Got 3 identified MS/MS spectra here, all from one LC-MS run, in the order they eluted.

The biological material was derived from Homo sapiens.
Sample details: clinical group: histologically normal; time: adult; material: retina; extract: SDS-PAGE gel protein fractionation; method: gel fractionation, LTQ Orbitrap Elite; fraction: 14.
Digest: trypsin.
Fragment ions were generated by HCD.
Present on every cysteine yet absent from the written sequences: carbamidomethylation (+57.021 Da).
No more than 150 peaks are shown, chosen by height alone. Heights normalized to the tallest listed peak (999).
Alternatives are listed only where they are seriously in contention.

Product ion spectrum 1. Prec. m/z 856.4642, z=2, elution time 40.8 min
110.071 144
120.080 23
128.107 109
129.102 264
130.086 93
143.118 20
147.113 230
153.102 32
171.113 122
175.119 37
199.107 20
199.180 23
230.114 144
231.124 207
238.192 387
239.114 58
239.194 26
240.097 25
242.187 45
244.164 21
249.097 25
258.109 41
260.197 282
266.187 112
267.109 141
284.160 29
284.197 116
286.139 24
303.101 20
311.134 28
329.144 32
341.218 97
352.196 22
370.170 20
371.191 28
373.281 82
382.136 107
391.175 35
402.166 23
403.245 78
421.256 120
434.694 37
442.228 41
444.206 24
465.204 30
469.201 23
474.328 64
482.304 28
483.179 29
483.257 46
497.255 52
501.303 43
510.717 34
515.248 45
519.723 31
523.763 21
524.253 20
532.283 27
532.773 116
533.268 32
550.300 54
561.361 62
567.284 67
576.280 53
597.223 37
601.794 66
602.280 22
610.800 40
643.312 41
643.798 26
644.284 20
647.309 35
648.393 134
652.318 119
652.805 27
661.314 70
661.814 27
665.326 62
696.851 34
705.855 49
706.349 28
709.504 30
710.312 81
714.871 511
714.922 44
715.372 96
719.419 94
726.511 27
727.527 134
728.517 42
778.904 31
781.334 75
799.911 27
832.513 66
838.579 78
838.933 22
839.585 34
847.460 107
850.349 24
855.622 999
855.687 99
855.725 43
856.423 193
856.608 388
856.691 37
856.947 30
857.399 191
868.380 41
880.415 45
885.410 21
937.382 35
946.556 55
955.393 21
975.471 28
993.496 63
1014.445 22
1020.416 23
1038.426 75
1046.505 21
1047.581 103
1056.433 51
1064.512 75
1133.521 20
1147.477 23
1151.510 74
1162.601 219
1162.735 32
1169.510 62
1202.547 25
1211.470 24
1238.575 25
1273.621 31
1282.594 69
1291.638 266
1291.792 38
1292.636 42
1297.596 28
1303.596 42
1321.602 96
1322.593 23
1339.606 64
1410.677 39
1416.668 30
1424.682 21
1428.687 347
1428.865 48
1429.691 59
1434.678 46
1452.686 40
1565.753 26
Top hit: (ac)-IKHEDTNLASSTIIK (99%)
Assignments: y13++ = 714.871; y2+ = 260.197; y1-H2O+ = 129.102; y1+ = 147.113; Imm-H = 110.071; y6+ = 648.393; b3+ = 421.256; b9++ = 532.773; b2+ = 284.197; b2-H2O+ = 266.187; a1+ = 128.107; precursor-H2O++ = 847.460; internal HED = 382.136; y13++ iso1 = 715.372; y1-NH3+ = 130.086; y3+ = 373.281; b3-H2O+ = 403.245; b10-H2O++ = 567.284; y8+ = 832.513; y4+ = 474.328; b8+ = 993.496; b5+ = 665.326; y5+ = 561.361; y9+ = 946.556; b4+ = 550.300; b8++ = 497.255; b7+ = 880.415; y2-H2O+ = 242.187; b11-H2O++ = 610.800; b5-H2O+ = 647.309; b4-NH3+ = 533.268; b4-H2O+ = 532.283; internal DTNL = 444.206; b9-H2O++ = 523.763; b9-NH3++ = 524.253

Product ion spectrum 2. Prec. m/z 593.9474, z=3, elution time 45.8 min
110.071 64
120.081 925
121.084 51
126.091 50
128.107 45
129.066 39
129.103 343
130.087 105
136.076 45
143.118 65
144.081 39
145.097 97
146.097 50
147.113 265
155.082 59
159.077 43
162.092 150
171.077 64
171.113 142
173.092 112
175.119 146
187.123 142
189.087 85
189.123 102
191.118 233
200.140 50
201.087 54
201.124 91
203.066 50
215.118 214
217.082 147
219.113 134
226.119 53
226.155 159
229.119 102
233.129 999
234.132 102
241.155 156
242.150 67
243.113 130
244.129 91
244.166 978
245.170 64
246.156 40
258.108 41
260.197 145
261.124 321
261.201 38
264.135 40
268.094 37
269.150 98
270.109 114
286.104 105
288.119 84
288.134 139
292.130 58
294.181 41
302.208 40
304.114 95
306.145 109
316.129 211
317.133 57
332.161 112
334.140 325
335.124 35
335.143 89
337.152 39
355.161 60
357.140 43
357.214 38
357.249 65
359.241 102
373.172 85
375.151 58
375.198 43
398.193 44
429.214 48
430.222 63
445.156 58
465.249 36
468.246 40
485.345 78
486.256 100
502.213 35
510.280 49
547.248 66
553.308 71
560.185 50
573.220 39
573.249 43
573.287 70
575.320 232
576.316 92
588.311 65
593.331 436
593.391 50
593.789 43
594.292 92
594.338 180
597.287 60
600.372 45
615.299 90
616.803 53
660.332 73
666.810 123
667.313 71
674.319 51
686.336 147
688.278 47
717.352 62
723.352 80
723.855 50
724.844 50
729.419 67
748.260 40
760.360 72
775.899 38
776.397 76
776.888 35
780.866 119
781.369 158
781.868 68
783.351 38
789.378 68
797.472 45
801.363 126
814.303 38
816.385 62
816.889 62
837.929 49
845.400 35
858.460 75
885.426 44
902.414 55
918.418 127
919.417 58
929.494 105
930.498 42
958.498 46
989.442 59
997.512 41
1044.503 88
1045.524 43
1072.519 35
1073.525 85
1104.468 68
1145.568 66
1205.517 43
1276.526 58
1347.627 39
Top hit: (ac)-AFATDSTDAEEDKIPK (99%)
Assignments: a2+ = 233.129; y2+ = 244.166; Imm-F = 120.081; y1-H2O+ = 129.103; b2+ = 261.124; y1+ = 147.113; y2-H2O+ = 226.155; b2-H2O+ = 243.113; internal ATD-H2O = 270.109; b3+ = 332.161; y1-NH3+ = 130.087; internal TDS-H2O = 286.104; y8+ = 929.494; a2+ iso1 = 234.132; internal EDKI = 486.256; internal TDS = 304.114; internal EDK = 373.172; internal ATD = 288.119; y4+ = 485.345; y7+ = 858.460; y14++ = 760.360; y10++ = 573.287; y6+ = 729.419; y10+ = 1145.568; y3+ = 357.249; y2+ iso1 = 245.170; internal EDK-H2O = 355.161; internal ATDS = 375.151; internal DAEE = 445.156; y11++ = 616.803; Imm-F iso1 = 121.084; y12++ = 674.319; y13++ = 724.844; y5+ = 600.372; y8+ iso1 = 930.498; y12+ = 1347.627; internal DKI = 357.214; y8++ = 465.249; internal EEDK = 502.213

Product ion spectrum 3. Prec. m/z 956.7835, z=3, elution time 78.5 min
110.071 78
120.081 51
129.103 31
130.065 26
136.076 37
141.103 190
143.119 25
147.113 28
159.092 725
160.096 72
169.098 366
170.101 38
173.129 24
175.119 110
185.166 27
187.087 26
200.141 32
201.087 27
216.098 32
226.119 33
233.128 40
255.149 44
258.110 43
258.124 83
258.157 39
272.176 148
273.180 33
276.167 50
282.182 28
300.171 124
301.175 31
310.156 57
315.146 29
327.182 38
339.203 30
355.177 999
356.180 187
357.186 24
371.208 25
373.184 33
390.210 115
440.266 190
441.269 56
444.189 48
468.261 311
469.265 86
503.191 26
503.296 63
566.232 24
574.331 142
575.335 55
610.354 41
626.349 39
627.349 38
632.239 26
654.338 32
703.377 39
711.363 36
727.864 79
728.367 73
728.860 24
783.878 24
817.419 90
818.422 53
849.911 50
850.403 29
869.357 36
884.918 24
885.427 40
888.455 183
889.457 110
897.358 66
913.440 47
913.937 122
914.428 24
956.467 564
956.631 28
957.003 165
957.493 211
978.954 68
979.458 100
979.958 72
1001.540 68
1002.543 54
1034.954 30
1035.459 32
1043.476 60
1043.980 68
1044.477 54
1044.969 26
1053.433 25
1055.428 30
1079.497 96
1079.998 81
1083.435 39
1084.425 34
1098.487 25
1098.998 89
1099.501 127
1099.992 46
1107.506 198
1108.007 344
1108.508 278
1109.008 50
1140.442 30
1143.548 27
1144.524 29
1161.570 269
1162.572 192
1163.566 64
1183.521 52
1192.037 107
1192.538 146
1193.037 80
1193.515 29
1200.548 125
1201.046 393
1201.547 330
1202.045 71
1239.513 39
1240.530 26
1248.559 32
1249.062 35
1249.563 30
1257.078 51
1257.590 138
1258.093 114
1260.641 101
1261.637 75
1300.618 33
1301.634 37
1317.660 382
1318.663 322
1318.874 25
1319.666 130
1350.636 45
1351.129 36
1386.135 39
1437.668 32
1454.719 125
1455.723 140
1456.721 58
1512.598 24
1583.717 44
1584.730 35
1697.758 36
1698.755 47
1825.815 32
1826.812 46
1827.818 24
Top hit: PAWLWGAEMGANEHGVCIANEAINTR isolated at M+1 (85%) or PAWLWGAEMGAN(deam)EHGVCIANEAINTR (5%)
A deamidated peptide is hard to tell from a heavier isotope of the unmodified one.
Assignments for the first candidate: b3+ = 355.177; Imm-W = 159.092; y22++ iso1 = 1201.046; y12+ = 1317.660; b2+ = 169.098; y21++ iso1 = 1108.007; y22++ iso2 = 1201.547; y12+ iso1 = 1318.663; b4+ = 468.261; y21++ iso2 = 1108.508; y10+ = 1161.570; y21++ = 1107.506; y10+ iso1 = 1162.572; a4+ = 440.266; a2+ = 141.103; b3+ iso1 = 356.180; y8+ = 888.455; internal WL-CO = 272.176; y22-NH3++ iso1 = 1192.538; y5+ = 574.331; y13+ iso1 = 1455.723; y23++ iso1 = 1257.590; y12+ iso2 = 1319.666; y21-NH3++ iso1 = 1099.501; y22++ = 1200.548; y13+ = 1454.719; internal WL = 300.171; y17++ iso1 = 913.937; y3+ = 390.210; y23++ iso2 = 1258.093; y1+ = 175.119; y8+ iso1 = 889.457; y22-NH3++ = 1192.037; y11+ = 1260.641; y18++ iso1 = 979.458; y7+ = 817.419; y21-NH3++ = 1098.998; b4+ iso1 = 469.265; internal AW = 258.124; y22-NH3++ iso2 = 1193.037; y13++ = 727.864; Imm-H = 110.071; y11+ iso1 = 1261.637; y13++ iso1 = 728.367; Imm-W iso1 = 160.096; y18++ iso2 = 979.958; y22++ iso3 = 1202.045; y9+ = 1001.540; y18++ = 978.954; y19++ iso1 = 1043.980; y10+ iso2 = 1163.566; y4+ = 503.296; y19++ = 1043.476; y13+ iso2 = 1456.721; a4+ iso1 = 441.269; y5+ iso1 = 575.335; y9+ iso1 = 1002.543; y19++ iso2 = 1044.477; y7+ iso1 = 818.422; y23++ = 1257.078; y21++ iso3 = 1109.008; y2+ = 276.167; internal WGAE = 444.189; y17++ = 913.440; internal GAE = 258.110; y16++ iso1 = 885.427; a5+ = 626.349; y2-H2O+ = 258.157; y6+ = 703.377; a3+ = 327.182; b2+ iso1 = 170.101; a5+ iso1 = 627.349; b6+ = 711.363; y3-NH3+ = 373.184; internal WL-CO iso1 = 273.180; internal NT = 216.098; b5+ = 654.338; internal WL iso1 = 301.175; internal WGA = 315.146; internal AE = 201.087; internal AWL = 371.208; y14-NH3++ = 783.878; b3+ iso2 = 357.186; y16++ = 884.918